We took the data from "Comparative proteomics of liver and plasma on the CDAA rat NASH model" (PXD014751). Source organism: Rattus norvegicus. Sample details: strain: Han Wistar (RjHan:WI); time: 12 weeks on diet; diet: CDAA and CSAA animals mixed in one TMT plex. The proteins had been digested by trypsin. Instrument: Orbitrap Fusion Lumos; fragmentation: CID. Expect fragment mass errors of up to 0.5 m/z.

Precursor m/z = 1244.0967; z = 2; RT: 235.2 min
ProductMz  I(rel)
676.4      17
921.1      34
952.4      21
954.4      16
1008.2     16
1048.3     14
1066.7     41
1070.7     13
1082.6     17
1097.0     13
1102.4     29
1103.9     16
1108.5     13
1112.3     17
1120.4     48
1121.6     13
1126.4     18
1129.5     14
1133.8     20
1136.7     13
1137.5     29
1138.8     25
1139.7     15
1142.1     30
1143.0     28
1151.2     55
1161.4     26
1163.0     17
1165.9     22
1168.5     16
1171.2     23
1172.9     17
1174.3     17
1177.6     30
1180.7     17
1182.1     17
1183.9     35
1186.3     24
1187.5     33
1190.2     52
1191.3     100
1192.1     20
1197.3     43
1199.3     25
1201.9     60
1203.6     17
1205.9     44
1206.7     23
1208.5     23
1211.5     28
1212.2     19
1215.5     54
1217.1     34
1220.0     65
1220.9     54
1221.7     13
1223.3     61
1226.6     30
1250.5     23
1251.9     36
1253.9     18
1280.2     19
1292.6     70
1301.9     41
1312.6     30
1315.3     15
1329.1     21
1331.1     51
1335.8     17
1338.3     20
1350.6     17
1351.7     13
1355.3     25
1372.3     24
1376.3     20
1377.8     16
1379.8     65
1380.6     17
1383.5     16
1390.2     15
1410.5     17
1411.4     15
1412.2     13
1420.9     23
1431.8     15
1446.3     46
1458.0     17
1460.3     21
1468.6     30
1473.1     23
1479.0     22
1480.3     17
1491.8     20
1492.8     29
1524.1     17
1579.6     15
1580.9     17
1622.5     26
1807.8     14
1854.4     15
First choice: [TMT6plex]-GGTGSSYNLAIEEAC[Carbamidomethyl]TFGDPIV (high)
PTMs: a TMT 6/10/11-plex tag on the N-terminus and carbamidomethylation on C15
Formula: C105[13C]4H168N25[15N]O38S
Backbone bonds with an ion: 6 of 21
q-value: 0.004
Precursor neutral mass: 2486.179 Da
Order not fixed by the main ion series: G1-S6, Y7-L9, E13-A14, C15-V22
Ions assigned: 676.4 is b6, 1066.7 is b9, 1108.5 is y10, 1137.5 is b10, 1250.5 is b11, 1350.6 is y12, 1351.7 is y12+i, 1379.8 is b12, 1491.8 is b13-NH3, 1579.6 is b14